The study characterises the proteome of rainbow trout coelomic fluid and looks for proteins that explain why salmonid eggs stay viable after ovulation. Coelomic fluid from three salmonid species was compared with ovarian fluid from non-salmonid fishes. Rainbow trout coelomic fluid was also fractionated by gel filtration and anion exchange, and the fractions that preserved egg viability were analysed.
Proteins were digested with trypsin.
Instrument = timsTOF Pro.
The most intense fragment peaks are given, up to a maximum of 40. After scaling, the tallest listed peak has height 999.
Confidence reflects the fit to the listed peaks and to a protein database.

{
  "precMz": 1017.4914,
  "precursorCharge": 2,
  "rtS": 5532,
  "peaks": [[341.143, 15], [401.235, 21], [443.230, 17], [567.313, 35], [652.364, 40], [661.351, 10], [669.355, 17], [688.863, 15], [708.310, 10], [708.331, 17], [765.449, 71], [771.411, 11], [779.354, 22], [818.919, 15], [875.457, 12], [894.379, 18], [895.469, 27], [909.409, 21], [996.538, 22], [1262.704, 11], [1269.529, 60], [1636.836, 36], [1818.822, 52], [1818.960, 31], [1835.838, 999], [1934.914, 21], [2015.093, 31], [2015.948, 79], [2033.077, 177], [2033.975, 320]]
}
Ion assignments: 708.310 = y6; 779.354 = y7; 894.379 = y8; 1269.529 = y12; 1835.838 = y18; 1934.914 = y19; 652.364 = b7; 765.449 = b8; 1818.822 = y18-NH3; 909.409 = y18-H2O^2; 2033.975 = precursor; 341.143 = int PGAD; 567.313 = int PGADLI
Best hit: VVPGADLIGNGFDAMAEAMR
How sure: probable
Modifications: none | Formula: C87H140N24O28S2 | Cleavages seen: 7 of 19 | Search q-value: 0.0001 | Residues the ladder does not order: P3-L7, G9-F12, M15-R20